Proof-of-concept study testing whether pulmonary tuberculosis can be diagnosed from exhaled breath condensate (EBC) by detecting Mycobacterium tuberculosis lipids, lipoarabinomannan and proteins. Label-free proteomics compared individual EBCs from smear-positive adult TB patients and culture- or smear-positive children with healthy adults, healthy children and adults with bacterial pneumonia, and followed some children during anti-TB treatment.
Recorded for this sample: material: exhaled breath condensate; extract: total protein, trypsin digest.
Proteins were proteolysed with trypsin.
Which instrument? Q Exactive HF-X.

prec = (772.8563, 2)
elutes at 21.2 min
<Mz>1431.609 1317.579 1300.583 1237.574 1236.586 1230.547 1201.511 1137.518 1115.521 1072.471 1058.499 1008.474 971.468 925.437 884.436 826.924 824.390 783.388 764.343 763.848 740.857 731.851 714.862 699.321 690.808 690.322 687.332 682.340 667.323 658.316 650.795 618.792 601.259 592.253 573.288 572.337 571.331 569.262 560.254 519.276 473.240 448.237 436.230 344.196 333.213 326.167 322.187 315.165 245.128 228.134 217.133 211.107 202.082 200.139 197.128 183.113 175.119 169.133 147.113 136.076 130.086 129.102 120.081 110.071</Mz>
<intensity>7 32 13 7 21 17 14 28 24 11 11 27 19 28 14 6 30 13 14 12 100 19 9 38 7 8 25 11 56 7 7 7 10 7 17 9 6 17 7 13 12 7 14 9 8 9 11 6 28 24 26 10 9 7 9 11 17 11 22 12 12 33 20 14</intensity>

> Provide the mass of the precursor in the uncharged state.
Result 1543.698 Da; calc: (m/z − 1.00728) × 2.

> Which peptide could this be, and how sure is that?
FPVEM[Oxidation]THNHNFR (confidence 99%)

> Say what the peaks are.
| m/z | ion |
|---|---|
| 175.12 | y1 |
| 322.19 | y2 |
| 436.23 | y3 |
| 573.29 | y4 |
| 687.33 | y5 |
| 824.39 | y6 |
| 925.44 | y7 |
| 1072.47 | y8 |
| 1201.51 | y9 |
| 601.26 | y9^2 |
| 1300.58 | y10 |
| 650.80 | y10^2 |
| 699.32 | y11^2 |
| 245.13 | b2 |
| 344.20 | b3 |
| 473.24 | b4 |
| 1008.47 | y8-CH4SO |
| 1137.52 | y9-CH4SO |
| 569.26 | y9-CH4SO^2 |
| 592.25 | y9-H2O^2 |
| 1236.59 | y10-CH4SO |
| 618.79 | y10-CH4SO^2 |
| 667.32 | y11-CH4SO^2 |
| 690.32 | y11-H2O^2 |
| 690.81 | y11-NH3^2 |
| 217.13 | a2 |
| 740.86 | p-CH4SO^2 |
| 763.85 | p-H2O^2 |
| 764.34 | p-NH3^2 |
| 110.07 | imm H |
| 120.08 | imm F |

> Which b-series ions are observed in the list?
b2, b3 and b4.

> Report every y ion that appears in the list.
y1, y2, y3, y4, y5, y6, y7, y8, y9, y10 and y11.